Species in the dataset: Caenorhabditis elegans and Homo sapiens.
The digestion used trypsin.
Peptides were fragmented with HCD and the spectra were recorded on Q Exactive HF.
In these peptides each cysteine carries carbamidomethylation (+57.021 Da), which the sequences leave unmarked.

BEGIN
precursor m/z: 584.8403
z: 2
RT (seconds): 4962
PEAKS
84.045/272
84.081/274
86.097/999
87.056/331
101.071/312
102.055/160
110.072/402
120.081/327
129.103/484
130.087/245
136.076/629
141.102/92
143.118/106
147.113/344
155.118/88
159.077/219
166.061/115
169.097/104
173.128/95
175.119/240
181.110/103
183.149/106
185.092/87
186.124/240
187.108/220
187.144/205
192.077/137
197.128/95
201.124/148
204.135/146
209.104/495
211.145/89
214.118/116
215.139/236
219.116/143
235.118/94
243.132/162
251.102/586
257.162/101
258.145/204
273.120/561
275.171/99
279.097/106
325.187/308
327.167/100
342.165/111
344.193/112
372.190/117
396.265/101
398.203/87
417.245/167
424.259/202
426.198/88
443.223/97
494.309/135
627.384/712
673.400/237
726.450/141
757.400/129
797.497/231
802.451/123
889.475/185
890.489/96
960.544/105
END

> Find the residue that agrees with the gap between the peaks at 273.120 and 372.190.
The gap is 99.070, which matches valine (V), residue mass 99.068.

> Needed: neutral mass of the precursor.
1167.666 Da; that is (m/z − 1.00728) times 2.

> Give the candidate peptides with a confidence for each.
  TGNVAVPLNVGK | 0.99

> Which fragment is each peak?
147.113 = y1+, 204.135 = y2+, 417.245 = y4+, 627.384 = y6+, 726.450 = y7+, 797.497 = y8+, 159.077 = b2+, 273.120 = b3+, 372.190 = b4+, 443.223 = b5+, 129.103 = y1-H2O+, 130.087 = y1-NH3+, 186.124 = y2-H2O+, 187.108 = y2-NH3+, 426.198 = b5-NH3+, 344.193 = a4+, 325.187 = internal PLN, 424.259 = internal VPLN, 84.081 = imm K-NH3, 86.097 = imm L/I, 87.056 = imm N

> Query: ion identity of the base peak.
The ion observed at m/z 86.097 is imm L/I. It represents the immonium ion of leucine or isoleucine.